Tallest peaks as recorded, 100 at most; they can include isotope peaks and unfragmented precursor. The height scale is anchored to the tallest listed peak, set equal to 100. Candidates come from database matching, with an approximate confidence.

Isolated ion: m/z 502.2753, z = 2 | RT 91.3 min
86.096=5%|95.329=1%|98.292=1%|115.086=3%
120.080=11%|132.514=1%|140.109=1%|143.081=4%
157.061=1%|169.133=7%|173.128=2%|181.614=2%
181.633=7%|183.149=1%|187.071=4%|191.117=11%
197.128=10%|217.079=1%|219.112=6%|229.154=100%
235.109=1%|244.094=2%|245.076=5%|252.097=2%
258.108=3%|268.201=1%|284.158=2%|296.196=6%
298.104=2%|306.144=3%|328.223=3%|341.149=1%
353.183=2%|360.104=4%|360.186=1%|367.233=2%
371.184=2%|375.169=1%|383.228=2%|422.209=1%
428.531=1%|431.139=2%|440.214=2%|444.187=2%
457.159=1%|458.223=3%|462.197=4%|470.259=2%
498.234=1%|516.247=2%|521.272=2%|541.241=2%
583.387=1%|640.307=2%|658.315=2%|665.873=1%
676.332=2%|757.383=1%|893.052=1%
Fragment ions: 229.154 [y2], 191.117 [a2], 120.080 [immonium F], 197.128 [PV internal], 169.133 [PV-CO internal], 219.112 [b2], 296.196 [PVV internal], 86.096 [immonium L/I], 462.197 [b5-H2O], 306.144 [b3], 328.223 [y3], 676.332 [b7], 284.158 [SPV internal], 383.228 [SPVV internal], 658.315 [b7-H2O], 375.169 [b4-H2O], 235.109 [FS internal], 757.383 [b8-H2O]
Proposed peptides:
1. AFSSSPVVPL, 0.50

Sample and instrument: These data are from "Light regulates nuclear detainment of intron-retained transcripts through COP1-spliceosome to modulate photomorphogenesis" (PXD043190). Species: Arabidopsis thaliana. The sample: genotype: DCS1 overexpression (YFP tag); treatment: immunoprecipitation bait DCS1 (YFP tag). Digestion of the proteins employed trypsin. Mass spectrometer: Orbitrap Fusion. Fragmentation method: HCD.